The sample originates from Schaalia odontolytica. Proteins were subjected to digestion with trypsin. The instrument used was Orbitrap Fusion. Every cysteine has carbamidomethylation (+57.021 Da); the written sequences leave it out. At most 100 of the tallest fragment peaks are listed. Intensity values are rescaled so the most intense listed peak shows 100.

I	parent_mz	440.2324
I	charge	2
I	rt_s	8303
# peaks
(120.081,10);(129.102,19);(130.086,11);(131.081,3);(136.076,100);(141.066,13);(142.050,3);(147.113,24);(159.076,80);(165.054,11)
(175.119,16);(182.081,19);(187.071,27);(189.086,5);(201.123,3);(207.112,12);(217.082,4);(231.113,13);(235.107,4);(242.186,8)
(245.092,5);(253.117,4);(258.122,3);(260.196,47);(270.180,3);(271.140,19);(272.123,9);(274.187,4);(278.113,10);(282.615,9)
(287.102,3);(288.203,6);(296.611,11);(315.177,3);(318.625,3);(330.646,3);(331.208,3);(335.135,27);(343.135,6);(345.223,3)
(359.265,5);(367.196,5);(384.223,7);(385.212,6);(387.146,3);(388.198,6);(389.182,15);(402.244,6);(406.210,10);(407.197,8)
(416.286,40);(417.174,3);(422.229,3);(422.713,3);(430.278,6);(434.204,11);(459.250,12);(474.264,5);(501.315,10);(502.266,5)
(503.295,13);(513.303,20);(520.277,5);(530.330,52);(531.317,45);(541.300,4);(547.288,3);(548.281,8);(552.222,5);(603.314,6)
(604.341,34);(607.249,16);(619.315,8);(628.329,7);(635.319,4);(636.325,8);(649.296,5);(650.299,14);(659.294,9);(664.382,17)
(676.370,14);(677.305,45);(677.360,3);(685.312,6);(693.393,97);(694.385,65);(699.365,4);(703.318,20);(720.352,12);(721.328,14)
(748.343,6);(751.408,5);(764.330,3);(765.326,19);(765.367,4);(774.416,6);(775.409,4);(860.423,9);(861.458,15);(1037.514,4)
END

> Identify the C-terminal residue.
Lysine [K].

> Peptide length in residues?
8 residues in total.

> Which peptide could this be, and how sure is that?
DAYNGVLK, 99%

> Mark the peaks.
y(1) 147.113
y(2) 260.196
y(3) 359.265
y(4) 416.286
y(5) 530.330
y(6) 693.393
b(2) 187.071
y(1)-H2O 129.102
y(1)-NH3 130.086
y(2)-H2O 242.186
y(5)-NH3 513.303
y(6)-NH3 676.370
a(2) 159.076
internal GVL 270.180
internal NGV 271.140
internal YNG 335.135
internal NGVL 384.223
internal YNGV 434.204
imm Y 136.076

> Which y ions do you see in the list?
y1, y2, y3, y4, y5 and y6.